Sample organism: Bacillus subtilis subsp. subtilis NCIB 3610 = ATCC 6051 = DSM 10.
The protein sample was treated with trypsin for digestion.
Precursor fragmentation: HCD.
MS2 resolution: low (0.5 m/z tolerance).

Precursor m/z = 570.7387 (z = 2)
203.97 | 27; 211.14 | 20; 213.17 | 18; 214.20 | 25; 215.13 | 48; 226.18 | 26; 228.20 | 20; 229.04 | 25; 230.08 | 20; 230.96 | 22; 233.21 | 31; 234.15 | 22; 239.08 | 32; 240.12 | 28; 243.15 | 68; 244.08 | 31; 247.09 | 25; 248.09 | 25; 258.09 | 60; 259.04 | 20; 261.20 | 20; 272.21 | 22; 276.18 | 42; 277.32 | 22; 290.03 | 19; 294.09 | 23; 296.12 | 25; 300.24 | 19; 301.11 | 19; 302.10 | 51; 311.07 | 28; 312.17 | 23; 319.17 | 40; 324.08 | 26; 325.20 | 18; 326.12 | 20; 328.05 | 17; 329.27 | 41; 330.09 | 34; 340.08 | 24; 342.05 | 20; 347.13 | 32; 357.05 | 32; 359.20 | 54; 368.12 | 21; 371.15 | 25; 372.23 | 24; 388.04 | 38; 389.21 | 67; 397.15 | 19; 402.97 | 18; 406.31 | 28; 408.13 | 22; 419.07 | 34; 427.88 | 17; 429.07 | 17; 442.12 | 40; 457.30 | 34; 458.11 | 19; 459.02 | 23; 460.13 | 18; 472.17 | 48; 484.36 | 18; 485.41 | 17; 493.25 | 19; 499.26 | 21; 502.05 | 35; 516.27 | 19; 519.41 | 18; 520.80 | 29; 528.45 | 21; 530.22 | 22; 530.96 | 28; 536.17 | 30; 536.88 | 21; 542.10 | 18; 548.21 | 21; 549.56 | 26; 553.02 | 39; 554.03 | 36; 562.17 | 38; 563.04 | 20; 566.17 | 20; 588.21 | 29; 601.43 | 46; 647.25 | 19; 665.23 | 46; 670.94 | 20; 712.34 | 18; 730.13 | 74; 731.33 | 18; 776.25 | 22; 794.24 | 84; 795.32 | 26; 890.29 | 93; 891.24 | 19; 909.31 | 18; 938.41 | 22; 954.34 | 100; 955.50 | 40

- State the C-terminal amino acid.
  Lysine (K).

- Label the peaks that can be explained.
  y2 +EK 276.18, y3 +L 389.21, y4 +M[Oxidation] 536.17, y5 +E 665.23, y6 +E 794.24, y7 +C[Carbamidomethyl] 954.34, b2 +WC[Carbamidomethyl] 347.13, y3-H2O 371.15, y5-H2O 647.25, a2 319.17, y6 iso1 795.32, y7 iso1 955.50

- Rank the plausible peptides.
  #1 WC[Carbamidomethyl]EEM[Oxidation]LEK (0.99)